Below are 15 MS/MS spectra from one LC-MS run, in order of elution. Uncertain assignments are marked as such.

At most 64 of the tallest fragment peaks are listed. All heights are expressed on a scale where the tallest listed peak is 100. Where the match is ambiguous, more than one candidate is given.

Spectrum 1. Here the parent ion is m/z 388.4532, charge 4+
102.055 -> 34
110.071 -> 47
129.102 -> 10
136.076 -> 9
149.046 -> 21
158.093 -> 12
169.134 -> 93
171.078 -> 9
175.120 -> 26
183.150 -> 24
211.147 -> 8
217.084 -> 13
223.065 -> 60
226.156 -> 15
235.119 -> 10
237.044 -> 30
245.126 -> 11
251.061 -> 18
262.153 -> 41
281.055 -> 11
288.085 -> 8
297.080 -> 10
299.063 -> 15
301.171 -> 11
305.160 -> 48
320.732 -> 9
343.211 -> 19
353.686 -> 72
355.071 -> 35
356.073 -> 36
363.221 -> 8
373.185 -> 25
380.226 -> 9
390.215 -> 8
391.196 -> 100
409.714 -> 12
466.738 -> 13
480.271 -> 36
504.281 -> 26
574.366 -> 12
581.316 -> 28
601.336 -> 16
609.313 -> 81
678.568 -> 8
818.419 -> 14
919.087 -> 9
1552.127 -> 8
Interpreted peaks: 391.20 = y(3), 110.07 = immonium H, 262.15 = y(2), 102.06 = immonium E, 175.12 = y(1), 504.28 = y(4), 373.19 = y(3)-H2O, 601.34 = y(5), 226.16 = b(2), 818.42 = b(8)-H2O, 466.74 = b(9)-H2O(2+), 409.71 = b(8)-H2O(2+), 158.09 = y(1)-NH3, 301.17 = y(5)(2+), 245.13 = y(2)-NH3, 363.22 = b(3)
Proposed sequence: KPHVASESNPIESR, 0.99

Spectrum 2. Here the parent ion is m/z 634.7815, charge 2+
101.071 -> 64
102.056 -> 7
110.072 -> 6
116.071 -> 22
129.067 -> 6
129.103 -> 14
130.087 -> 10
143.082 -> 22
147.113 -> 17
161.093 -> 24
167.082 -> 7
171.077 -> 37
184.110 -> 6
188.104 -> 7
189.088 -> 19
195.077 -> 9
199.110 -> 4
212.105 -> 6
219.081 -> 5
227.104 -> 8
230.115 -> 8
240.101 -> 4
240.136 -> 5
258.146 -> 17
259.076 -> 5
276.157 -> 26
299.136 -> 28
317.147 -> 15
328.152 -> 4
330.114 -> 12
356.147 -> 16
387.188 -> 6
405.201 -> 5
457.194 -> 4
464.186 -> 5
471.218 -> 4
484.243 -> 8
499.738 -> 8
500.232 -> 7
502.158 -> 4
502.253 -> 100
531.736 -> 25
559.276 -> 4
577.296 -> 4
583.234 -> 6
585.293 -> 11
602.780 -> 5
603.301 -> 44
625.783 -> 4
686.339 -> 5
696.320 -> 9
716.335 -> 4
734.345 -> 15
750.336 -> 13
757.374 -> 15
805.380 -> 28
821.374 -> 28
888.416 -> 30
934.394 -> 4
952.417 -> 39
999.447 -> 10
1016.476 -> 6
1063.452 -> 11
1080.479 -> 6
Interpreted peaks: 502.25 = y(4), 101.07 = immonium Q, 603.30 = y(5), 952.42 = y(8), 171.08 = b(2)-H2O, 888.42 = y(8)-CH4SO, 299.14 = b(3)-H2O, 805.38 = y(7), 276.16 = y(2), 531.74 = y(9)-H2O(2+), 161.09 = a(2), 189.09 = b(2), 147.11 = y(1), 258.15 = y(2)-H2O, 356.15 = int(PEE), 317.15 = b(3), 734.35 = y(6), 129.10 = y(1)-H2O, 585.29 = y(5)-H2O, 1063.45 = y(9)-NH3, 130.09 = y(1)-NH3, 227.10 = int(PE), 484.24 = y(4)-H2O, 230.12 = int(TQ), 102.06 = immonium E, 1016.48 = y(9)-CH4SO, 387.19 = y(3)-H2O, 212.11 = int(TQ-H2O), 1080.48 = y(9), 219.08 = int(M[+15.9949]A), 405.20 = y(3), 464.19 = b(4), 602.78 = precursor-CH4SO(2+), 328.15 = int(TPE), 199.11 = int(TP), 625.78 = precursor-H2O(2+), 716.34 = y(6)-H2O, 457.19 = int(TPEE)
Proposed sequence: STQM[+15.9949]AMTPEEK, 0.95

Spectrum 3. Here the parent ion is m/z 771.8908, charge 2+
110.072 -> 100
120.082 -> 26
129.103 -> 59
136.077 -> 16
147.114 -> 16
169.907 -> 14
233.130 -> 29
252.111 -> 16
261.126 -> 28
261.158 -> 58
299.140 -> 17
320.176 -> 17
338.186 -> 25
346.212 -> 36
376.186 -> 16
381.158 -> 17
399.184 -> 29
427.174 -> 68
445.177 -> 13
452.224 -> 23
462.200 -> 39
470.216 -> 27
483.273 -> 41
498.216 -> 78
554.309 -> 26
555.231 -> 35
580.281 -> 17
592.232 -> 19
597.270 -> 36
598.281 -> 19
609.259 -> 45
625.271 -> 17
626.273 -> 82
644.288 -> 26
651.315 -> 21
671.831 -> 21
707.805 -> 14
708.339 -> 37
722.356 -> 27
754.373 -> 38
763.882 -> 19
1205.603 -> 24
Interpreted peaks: 110.07 = immonium H, 129.10 = y(1)-H2O, 261.16 = y(2), 462.20 = int(AQFN[+0.9840]), 708.34 = b(6), 722.36 = y(6), 120.08 = immonium F, 338.19 = b(3), 1205.60 = y(10), 452.22 = b(4), 651.32 = y(5), 671.83 = y(11)(2+), 580.28 = b(5), 320.18 = b(3)-H2O, 376.19 = y(3), 147.11 = y(1)
Proposed sequence: LSHNQQLAQFN[+0.9840]NK, 0.90; or LSHNQQLAQFNN[+0.9840]K, 0.05
The fragments leave the site open.

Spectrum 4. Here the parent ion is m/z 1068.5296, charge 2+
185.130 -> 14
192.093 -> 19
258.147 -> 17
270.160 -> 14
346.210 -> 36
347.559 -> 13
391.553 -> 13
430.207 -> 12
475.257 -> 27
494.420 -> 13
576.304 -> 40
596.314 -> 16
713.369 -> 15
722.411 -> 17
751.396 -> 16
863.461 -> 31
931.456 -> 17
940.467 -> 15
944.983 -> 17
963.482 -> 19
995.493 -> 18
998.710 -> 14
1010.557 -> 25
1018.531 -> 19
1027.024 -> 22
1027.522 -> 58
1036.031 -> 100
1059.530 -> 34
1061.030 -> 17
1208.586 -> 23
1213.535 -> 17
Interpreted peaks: 1036.03 = precursor-CH4SO(2+), 576.30 = y(5), 346.21 = y(3), 1059.53 = precursor-NH3(2+), 863.46 = b(8), 475.26 = y(4), 1010.56 = b(9), 1208.59 = y(10)-CH4SO, 258.15 = y(2)-NH3, 596.31 = b(6)-NH3, 713.37 = y(6), 185.13 = b(2)
Proposed sequence: ALLNNSHLFHQM[+15.9949]HTEAQK isolated at M+1, 0.60; or ALLNNSHLYHQMHTEAQK isolated at M+1, 0.25
Different peptides fit this precursor.

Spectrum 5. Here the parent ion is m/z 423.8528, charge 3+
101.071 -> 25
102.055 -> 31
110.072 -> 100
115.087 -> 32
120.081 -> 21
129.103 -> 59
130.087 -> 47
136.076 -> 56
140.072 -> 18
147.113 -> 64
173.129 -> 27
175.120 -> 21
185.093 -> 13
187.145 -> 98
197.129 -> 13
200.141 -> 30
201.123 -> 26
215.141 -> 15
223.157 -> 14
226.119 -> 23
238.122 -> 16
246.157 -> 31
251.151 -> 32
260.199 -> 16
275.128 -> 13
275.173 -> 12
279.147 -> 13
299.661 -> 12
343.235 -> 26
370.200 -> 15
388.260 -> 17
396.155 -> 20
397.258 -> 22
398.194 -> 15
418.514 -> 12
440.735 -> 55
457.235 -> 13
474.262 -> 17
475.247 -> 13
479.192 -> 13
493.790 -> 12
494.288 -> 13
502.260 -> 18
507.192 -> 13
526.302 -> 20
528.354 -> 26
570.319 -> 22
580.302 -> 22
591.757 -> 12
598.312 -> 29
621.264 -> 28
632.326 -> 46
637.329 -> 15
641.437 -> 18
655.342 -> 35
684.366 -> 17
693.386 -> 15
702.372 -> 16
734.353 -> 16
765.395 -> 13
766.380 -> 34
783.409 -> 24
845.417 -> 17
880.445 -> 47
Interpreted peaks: 246.16 = y(2), 101.07 = immonium Q, 175.12 = y(1), 474.26 = y(4), 457.24 = y(4)-NH3, 591.76 = y(10)(2+)
Proposed sequence: SGLDQEQLDAR, carrying a calcium ion in place of two protons (+37.947 Da) at an undetermined site, 0.35

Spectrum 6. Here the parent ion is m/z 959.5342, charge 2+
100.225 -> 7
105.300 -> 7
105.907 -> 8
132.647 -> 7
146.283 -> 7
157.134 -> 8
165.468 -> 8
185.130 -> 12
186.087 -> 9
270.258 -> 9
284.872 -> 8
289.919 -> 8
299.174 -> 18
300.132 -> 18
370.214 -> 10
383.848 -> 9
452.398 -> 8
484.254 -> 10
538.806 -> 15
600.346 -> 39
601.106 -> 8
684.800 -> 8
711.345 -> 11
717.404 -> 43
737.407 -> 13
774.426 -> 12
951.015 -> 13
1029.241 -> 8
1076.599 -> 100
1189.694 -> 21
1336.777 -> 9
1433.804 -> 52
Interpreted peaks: 1076.60 = y(9), 1433.80 = y(12), 717.40 = y(12)(2+), 600.35 = y(5), 1189.69 = y(10), 299.17 = b(3), 300.13 = int(NAN), 538.81 = y(9)(2+), 737.41 = y(6), 185.13 = b(2), 774.43 = y(13)(2+), 711.35 = b(7)-NH3, 484.25 = b(5), 370.21 = b(4), 186.09 = int(NA), 157.13 = a(2)
Proposed sequence: AINANPFLPNKHPVTQR isolated at M+1, 0.99

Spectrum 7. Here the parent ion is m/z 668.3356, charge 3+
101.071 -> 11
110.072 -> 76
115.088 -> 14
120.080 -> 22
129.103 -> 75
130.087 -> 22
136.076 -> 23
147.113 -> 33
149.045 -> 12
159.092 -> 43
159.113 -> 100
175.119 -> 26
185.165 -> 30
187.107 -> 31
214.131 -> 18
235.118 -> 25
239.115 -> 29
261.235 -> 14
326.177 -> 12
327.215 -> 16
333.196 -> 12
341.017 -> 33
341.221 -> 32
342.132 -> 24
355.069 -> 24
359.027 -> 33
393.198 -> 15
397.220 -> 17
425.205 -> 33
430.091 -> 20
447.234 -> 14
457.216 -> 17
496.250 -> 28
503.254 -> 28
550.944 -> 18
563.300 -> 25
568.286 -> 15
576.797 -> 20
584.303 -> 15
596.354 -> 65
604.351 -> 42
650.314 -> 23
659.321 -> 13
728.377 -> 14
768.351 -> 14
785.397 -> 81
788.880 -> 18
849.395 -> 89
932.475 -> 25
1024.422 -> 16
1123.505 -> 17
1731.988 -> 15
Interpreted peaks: 159.11 = a(2), 849.40 = y(7), 785.40 = y(7)-CH4SO, 110.07 = immonium H, 129.10 = y(1)-H2O, 159.09 = immonium W, 425.21 = y(7)(2+), 147.11 = y(1), 187.11 = b(2), 496.25 = b(5), 120.08 = immonium F, 130.09 = y(1)-NH3, 576.80 = b(10)(2+), 788.88 = y(13)(2+), 457.22 = int(THAF), 393.20 = y(7)-CH4SO(2+), 568.29 = b(10)-NH3(2+), 447.23 = y(3), 333.20 = y(2)
Proposed sequence: SVTHAFKPHFPGM[+15.9949]TNWK isolated at M+2, 0.90

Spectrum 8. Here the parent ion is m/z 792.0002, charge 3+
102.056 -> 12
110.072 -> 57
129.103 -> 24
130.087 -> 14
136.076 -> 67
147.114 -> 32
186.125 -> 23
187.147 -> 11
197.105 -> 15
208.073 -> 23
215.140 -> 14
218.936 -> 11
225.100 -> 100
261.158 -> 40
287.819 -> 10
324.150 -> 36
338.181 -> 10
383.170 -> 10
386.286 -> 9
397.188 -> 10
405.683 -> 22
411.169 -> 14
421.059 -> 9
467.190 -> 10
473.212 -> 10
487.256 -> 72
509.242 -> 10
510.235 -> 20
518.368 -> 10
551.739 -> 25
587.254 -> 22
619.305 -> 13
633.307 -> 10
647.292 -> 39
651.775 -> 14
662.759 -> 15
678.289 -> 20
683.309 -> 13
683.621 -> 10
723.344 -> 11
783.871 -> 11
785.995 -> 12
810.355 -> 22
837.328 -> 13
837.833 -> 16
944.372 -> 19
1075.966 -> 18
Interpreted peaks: 225.10 = b(2), 487.26 = y(4), 136.08 = immonium Y, 110.07 = immonium H, 261.16 = y(2), 647.29 = b(6), 324.15 = b(6)(2+), 147.11 = y(1), 551.74 = b(9)(2+), 129.10 = y(1)-H2O, 810.36 = b(7), 405.68 = b(7)(2+), 587.25 = b(10)(2+), 510.24 = b(5), 944.37 = b(16)(2+), 837.83 = b(14)(2+)+i, 662.76 = b(11)(2+), 197.11 = a(2), 130.09 = y(1)-NH3, 411.17 = b(4), 837.33 = b(14)(2+), 102.06 = immonium E, 786.00 = precursor-H2O(3+), 383.17 = a(4)
Proposed sequence: SHGEVHYYEAEAYDVDPENK with a sodium ion in place of a proton (+21.982 Da) (unlocalised), 0.90

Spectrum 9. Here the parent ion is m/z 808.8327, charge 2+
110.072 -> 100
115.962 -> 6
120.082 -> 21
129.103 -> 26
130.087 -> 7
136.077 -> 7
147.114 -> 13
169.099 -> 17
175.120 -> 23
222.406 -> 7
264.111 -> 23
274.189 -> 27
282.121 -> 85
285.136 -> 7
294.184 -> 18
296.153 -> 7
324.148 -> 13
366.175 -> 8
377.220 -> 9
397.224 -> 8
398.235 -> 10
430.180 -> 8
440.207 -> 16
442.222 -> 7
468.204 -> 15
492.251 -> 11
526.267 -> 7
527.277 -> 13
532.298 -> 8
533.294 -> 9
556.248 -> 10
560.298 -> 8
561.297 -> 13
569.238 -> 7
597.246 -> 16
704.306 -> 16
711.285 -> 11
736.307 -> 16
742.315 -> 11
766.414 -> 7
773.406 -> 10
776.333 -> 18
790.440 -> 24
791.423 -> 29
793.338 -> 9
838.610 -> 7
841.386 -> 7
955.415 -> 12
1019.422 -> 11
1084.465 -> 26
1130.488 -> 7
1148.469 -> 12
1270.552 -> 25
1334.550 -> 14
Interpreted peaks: 110.07 = immonium H, 282.12 = b(3), 1084.47 = y(9)-CH4SO, 129.10 = y(1)-H2O, 1270.55 = y(10)-CH4SO, 264.11 = b(3)-H2O, 120.08 = immonium F, 776.33 = precursor-CH4SO(2+), 294.18 = y(2), 597.25 = b(5), 440.21 = a(4), 736.31 = y(11)(2+), 704.31 = y(11)-CH4SO(2+), 468.20 = b(4), 1334.55 = y(10), 147.11 = y(1), 324.15 = int(HW), 1148.47 = y(9), 711.29 = b(6), 492.25 = y(4)-CH4SO, 1019.42 = y(8), 742.32 = y(6), 556.25 = y(4), 377.22 = y(3)-CH4SO, 130.09 = y(1)-NH3, 296.15 = int(HW-CO), 136.08 = immonium Y
Proposed sequence: SGHWENYADDM[+15.9949]FK isolated at M+1, 0.99

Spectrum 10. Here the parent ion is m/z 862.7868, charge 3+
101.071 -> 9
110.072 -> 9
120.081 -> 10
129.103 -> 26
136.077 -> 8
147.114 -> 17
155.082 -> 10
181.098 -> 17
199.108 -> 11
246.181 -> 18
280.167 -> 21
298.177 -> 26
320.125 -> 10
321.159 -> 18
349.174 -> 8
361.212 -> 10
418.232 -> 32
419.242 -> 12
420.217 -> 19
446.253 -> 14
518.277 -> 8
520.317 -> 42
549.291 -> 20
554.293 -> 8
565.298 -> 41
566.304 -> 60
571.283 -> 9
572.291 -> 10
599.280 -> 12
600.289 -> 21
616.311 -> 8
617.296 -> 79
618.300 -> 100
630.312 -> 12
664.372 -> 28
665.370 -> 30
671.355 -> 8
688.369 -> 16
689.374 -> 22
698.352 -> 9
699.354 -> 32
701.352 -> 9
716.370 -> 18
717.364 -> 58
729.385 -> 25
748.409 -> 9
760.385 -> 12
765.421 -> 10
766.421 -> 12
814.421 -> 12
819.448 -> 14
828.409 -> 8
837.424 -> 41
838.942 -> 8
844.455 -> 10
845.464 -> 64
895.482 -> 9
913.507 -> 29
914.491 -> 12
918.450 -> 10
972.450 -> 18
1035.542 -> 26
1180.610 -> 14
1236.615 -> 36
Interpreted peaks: 837.42 = y(17)(2+), 1236.62 = y(12), 913.51 = b(9), 129.10 = y(1)-H2O, 1035.54 = y(9), 549.29 = y(5), 147.11 = y(1), 814.42 = b(8), 760.39 = y(15)(2+), 120.08 = immonium F, 895.48 = b(9)-H2O, 701.35 = b(7), 349.17 = y(3), 518.28 = y(9)(2+), 828.41 = y(17)-H2O(2+)
Proposed sequence: AIKEDGSIVPGPSVGGSPEFITVSDK, 0.90

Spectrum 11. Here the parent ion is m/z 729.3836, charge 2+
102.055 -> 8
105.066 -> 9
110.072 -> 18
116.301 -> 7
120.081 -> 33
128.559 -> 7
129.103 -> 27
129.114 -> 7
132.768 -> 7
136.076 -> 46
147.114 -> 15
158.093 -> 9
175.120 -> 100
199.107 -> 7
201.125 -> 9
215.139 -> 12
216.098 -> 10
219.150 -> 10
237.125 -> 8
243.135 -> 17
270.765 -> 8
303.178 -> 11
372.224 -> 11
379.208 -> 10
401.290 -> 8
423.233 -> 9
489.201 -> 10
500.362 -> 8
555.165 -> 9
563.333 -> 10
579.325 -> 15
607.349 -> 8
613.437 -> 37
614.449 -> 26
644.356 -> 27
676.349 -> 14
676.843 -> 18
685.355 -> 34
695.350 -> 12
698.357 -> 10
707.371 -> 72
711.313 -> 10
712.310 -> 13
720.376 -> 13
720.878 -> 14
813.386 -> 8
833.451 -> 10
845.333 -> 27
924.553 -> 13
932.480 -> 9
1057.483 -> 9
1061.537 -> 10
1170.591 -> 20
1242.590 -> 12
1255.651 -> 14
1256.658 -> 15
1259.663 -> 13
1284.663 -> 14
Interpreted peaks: 175.12 = y(1), 136.08 = immonium Y, 613.44 = y(5), 845.33 = b(7), 1256.66 = y(10)+i, 720.88 = precursor-NH3(2+), 1255.65 = y(10), 924.55 = y(8)-NH3, 720.38 = precursor-H2O(2+), 1057.48 = b(9), 158.09 = y(1)-NH3, 401.29 = y(3), 500.36 = y(4), 129.11 = immonium R
Proposed sequence: TTYENVDLVLIR with a sodium ion in place of a proton (+21.982 Da) (unlocalised), 0.40

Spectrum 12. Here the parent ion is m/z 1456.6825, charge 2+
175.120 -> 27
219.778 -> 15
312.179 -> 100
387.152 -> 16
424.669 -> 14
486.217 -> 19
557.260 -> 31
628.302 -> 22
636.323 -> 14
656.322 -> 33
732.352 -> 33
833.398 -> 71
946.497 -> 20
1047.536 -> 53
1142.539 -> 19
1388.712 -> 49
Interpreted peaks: 312.18 = y(2), 833.40 = y(7), 1047.54 = y(9), 1388.71 = y(12), 656.32 = b(7), 732.35 = y(6), 557.26 = y(4)-NH3, 175.12 = y(1), 946.50 = y(8), 387.15 = int(EDAA)
Proposed sequence: VAVEDAAAEN[+0.9840]GFSFDNQVTITGTFDHR, 0.50; or VAVEDAAAENGFSFDNQVTITGTFDHR isolated at M+1, 0.40
A deamidated peptide is hard to tell from a heavier isotope of the unmodified one.

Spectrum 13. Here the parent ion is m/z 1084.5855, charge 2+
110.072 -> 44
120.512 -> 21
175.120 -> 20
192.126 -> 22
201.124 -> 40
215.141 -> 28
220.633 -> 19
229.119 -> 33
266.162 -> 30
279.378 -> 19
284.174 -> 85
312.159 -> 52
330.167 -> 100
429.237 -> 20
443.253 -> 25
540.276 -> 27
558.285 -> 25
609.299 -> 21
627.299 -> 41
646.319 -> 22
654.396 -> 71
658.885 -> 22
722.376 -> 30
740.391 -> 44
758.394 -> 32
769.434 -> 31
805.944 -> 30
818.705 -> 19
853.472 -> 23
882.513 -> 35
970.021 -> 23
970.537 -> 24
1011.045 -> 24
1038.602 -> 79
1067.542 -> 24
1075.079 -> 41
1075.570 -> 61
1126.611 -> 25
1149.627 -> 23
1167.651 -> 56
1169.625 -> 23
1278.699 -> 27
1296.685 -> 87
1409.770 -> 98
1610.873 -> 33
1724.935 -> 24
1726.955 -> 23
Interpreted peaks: 330.17 = b(3), 1409.77 = y(12), 1296.69 = y(11), 284.17 = y(2), 1038.60 = y(9), 654.40 = y(5), 1075.57 = precursor-NH3(2+), 1167.65 = y(10), 312.16 = b(3)-H2O, 740.39 = b(7)-H2O, 110.07 = immonium H, 1075.08 = precursor-H2O(2+), 627.30 = b(6)-H2O, 201.12 = a(2), 882.51 = y(7), 229.12 = b(2), 758.39 = b(7), 769.43 = y(6), 266.16 = y(2)-H2O, 215.14 = int(TL), 1278.70 = y(11)-H2O, 540.28 = b(5)-H2O, 558.29 = b(5), 443.25 = b(4), 1724.94 = y(15), 1011.05 = b(18)(2+), 970.02 = y(17)(2+), 853.47 = b(8)-H2O, 1149.63 = y(10)-H2O, 429.24 = int(VTLD)
Proposed sequence: EVTLDSLLEEGVLDKEIHK isolated at M+1, 0.99

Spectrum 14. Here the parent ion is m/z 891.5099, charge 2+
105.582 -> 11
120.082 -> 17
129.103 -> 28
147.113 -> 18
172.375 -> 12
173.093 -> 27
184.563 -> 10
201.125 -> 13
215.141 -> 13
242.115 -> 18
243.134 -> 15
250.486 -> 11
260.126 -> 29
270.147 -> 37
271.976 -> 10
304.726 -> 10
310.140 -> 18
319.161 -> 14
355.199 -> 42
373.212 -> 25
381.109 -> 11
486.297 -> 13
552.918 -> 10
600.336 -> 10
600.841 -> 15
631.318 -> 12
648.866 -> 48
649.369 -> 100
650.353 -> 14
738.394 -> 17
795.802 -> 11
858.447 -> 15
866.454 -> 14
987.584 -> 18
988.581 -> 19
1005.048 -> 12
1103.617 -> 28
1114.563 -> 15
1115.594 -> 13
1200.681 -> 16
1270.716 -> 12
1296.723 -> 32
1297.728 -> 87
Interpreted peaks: 648.87 = y(13)(2+), 355.20 = b(4)-H2O, 1296.72 = y(13), 260.13 = b(3), 129.10 = y(1)-H2O, 173.09 = b(2), 373.21 = b(4), 988.58 = y(10)+i, 242.12 = b(3)-H2O, 147.11 = y(1), 987.58 = y(10), 310.14 = int(PPN[+0.9840]), 600.84 = y(12)(2+)+i, 201.13 = y(2)-NH3, 486.30 = b(5), 600.34 = y(12)(2+)
Proposed sequence: TASLLPPN[+0.9840]SGILGQLTAK, 0.85

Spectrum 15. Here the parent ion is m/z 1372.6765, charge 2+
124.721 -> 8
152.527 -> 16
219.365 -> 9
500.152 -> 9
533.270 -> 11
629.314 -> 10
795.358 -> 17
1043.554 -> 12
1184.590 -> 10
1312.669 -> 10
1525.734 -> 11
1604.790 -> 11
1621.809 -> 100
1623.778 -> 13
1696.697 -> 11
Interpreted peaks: 1621.81 = y(13), 795.36 = y(6), 1604.79 = y(13)-NH3, 1312.67 = y(10), 1184.59 = y(9), 629.31 = b(7)-H2O
Proposed sequence: GQGALGYAQYLPPDQYLISEEQFR isolated at M+1, 0.55

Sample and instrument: Species of origin: Saccharomyces cerevisiae. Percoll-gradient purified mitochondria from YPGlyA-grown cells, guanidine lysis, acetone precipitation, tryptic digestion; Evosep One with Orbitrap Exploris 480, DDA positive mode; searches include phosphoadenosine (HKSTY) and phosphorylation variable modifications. Experimental condition: material: mitochondria; genotype: fmp40 deletion; method: Orbitrap Exploris 480, DDA positive mode. Digested with trypsin. The experiment used HCD for fragmentation.